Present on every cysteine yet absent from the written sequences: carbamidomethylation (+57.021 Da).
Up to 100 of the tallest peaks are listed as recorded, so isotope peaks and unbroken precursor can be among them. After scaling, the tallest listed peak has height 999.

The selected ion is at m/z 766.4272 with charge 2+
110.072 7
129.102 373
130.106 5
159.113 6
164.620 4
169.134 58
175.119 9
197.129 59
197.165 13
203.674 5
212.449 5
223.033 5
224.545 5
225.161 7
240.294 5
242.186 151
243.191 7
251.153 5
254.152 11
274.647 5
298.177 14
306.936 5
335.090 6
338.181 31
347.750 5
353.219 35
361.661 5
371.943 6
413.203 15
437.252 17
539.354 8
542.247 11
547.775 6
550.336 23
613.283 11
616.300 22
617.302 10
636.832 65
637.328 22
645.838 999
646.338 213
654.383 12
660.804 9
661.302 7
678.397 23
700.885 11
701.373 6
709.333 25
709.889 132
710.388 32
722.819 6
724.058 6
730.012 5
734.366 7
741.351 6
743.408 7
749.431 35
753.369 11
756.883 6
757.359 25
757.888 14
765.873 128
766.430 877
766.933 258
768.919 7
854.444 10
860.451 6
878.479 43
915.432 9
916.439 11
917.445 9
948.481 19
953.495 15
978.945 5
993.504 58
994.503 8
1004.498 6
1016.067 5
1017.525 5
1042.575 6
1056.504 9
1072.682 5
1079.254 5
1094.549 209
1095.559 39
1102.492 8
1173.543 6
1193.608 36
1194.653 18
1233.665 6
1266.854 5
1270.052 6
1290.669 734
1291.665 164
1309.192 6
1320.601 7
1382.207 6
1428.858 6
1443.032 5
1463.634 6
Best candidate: IKPVTDEAQLVYR (confident)
Monoisotopic mass: 1530.8406 Da
Error: -0.5 ppm
Share of listed intensity explained: 81%
Precursor neutral mass: 1530.840 Da
Order taken from the database: none
Fragment matches:
- 169.134: internal PV-CO
- 175.119: y1
- 197.129: internal PV
- 225.161: b2-NH3
- 242.186: b2
- 243.191: b2 iso1
- 298.177: internal PVT
- 338.181: y2
- 413.203: internal PVTD
- 437.252: y3
- 539.354: b5
- 542.247: internal PVTDE
- 547.775: y9++
- 550.336: y4
- 613.283: internal PVTDEA
- 636.832: y11-H2O++
- 637.328: y11-H2O++ iso1
- 645.838: y11++
- 646.338: y11++ iso1
- 654.383: b6
- 678.397: y5
- 700.885: y12-H2O++
- 701.373: y12-NH3++
- 709.889: y12++
- 710.388: y12++ iso1
- 749.431: y6
- 766.430: p++
- 766.933: p++ iso1
- 860.451: y7-H2O
- 878.479: y7
- 993.504: y8
- 994.503: y8 iso1
- 1094.549: y9
- 1095.559: y9 iso1
- 1193.608: y10
- 1290.669: y11
- 1291.665: y11 iso1

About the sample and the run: The sample: run type: standard. The method of fragmentation was HCD. Sample: chemically synthesised peptides.